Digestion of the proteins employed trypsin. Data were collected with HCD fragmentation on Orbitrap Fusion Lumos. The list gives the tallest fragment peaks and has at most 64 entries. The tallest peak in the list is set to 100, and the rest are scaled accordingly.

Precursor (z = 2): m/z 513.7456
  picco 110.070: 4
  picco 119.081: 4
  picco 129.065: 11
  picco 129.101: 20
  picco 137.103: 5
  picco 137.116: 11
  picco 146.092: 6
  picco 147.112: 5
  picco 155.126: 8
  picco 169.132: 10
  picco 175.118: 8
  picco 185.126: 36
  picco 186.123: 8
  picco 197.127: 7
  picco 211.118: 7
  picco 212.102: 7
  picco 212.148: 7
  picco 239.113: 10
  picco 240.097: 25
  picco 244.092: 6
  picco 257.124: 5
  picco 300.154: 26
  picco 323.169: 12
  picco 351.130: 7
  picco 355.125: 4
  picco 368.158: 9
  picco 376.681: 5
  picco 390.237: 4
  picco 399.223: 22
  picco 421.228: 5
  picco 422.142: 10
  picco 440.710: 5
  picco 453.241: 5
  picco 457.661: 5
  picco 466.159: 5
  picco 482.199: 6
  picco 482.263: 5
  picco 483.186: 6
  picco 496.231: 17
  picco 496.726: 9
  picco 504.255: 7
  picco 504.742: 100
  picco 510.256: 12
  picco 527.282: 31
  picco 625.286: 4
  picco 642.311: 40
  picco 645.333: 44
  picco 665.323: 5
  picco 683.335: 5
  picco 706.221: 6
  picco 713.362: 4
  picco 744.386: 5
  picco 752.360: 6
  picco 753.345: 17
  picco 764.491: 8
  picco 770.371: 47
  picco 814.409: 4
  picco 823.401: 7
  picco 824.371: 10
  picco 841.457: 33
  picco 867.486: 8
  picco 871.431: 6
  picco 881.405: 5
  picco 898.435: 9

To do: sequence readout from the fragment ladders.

At charge 2+, a precursor m/z of 513.7456 gives a neutral mass of 1025.477 Da.

y ions read from the C-terminal end; the starting point is water plus a proton (19.018):
y1 185.126: +166.108 = R(+10.01)
y2 300.154: +115.028 = D
y3 399.223: +99.069 = V
y4 527.282: +128.059 = Q
y5 642.311: +115.029 = D
y6 770.371: +128.060 = Q
y7 898.435: +128.064 = Q
Difference between MH+ and the last y ion: 128.05 = Q

The match is QQQDQVDR(+10) (calculated mass 1025.477 Da).

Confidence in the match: firm
Peak labels: {"504.742": "precursor-H2O++", "770.371": "y6", "642.311": "y5", "185.126": "y1", "527.282": "y4", "300.154": "y2", "240.097": "b2-NH3", "399.223": "y3", "753.345": "y6-NH3", "510.256": "y4-NH3", "239.113": "b2-H2O", "368.158": "b3-NH3", "898.435": "y7", "483.186": "b4-NH3", "482.199": "b4-H2O", "244.092": "internal QD", "752.360": "y6-H2O", "376.681": "y6-H2O++", "881.405": "y7-NH3", "257.124": "b2", "440.710": "y7-H2O++", "625.286": "y5-NH3"}